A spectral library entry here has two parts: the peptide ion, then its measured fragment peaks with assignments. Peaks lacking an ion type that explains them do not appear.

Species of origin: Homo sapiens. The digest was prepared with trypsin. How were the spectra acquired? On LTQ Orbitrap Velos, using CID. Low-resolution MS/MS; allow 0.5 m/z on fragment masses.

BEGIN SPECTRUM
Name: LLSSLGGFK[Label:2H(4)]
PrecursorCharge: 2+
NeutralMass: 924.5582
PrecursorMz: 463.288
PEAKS
199.1 = 26% a2
227.2 = 21% b2
314.3 = 2% b3
397.8 = 2% y8-H2O++
401.3 = 1% b4
412.3 = 12% y4
413.4 = 2% y4 isotope
514.4 = 1% b5
525.2 = 3% y5
526.3 = 1% y5 isotope
612.4 = 5% y6
613.4 = 2% y6 isotope
681.4 = 4% y7-H2O
699.4 = 100% y7
700.4 = 42% y7 isotope
794.5 = 6% y8-H2O
812.6 = 5% y8
813.5 = 2% y8 isotope
END SPECTRUM
Estimated probability: 0.99

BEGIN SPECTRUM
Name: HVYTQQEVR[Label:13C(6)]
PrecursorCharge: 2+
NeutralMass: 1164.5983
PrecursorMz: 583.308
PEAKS
209.1 = 18% a2
237.1 = 23% b2
280.3 = 7% y2
382.1 = 16% b3-H2O
383.1 = 5% b3-H2O isotope
483.3 = 2% b4-H2O
647.3 = 3% y5-H2O
766.4 = 26% y6
767.4 = 6% y6 isotope
886.3 = 10% b7
887.3 = 3% b7 isotope
929.5 = 100% y7
930.4 = 37% y7 isotope
1028.4 = 19% y8
1029.5 = 9% y8 isotope
END SPECTRUM
Estimated probability: 0.99

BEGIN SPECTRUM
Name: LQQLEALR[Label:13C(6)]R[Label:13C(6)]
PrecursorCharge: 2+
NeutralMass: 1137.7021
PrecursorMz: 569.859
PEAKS
181.1 = 43% y1
225.2 = 35% b2-NH3
242.2 = 49% b2
353.2 = 35% b3-NH3
370.3 = 33% b3
439.4 = 33% y3-NH3
449.4 = 52% y7++
465.3 = 34% b4-H2O
483.3 = 45% b4
513.4 = 63% y8++
527.3 = 100% y4
528.3 = 31% y4 isotope
612.5 = 27% b5
656.4 = 38% y5
769.5 = 35% y6
897.5 = 31% y7
958.5 = 88% b8
959.5 = 47% b8 isotope
END SPECTRUM
Estimated probability: 0.99